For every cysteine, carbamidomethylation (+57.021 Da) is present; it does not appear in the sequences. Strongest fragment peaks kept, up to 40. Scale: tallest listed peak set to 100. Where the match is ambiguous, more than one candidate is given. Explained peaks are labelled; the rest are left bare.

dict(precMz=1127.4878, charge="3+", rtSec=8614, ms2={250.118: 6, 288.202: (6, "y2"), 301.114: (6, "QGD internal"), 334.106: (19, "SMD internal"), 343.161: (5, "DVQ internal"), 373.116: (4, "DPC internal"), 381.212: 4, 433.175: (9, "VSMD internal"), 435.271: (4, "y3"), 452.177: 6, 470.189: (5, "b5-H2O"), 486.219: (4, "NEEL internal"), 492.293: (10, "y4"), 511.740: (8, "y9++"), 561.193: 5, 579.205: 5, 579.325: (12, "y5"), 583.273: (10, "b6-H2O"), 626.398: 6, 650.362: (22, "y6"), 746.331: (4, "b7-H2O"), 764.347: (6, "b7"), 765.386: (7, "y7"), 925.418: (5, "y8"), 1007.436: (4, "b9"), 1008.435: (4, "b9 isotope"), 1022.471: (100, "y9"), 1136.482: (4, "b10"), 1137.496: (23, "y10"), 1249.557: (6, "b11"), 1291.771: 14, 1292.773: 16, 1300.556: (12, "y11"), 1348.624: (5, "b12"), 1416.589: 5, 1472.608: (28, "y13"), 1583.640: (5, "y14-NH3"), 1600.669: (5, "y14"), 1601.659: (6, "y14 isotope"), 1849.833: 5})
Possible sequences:
* DSPTSLYNEELVSMDVQGDYDPCDASGFIR (99%)
Chemical formula: C143H214N36O55S2
Precursor error: -2.4 ppm
Matched intensity: 83%
Backbone bonds with an ion: 17 of 29
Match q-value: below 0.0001

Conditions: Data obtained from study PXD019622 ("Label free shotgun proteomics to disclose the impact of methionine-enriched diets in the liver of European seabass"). Organism: Dicentrarchus labrax. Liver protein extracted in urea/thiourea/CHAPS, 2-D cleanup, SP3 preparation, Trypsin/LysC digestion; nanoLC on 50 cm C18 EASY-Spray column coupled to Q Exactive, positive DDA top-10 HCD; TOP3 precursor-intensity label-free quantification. Sample details: material: liver; time: 85 days of feeding. Protein cleavage by trypsin. The measurements were made on Q Exactive.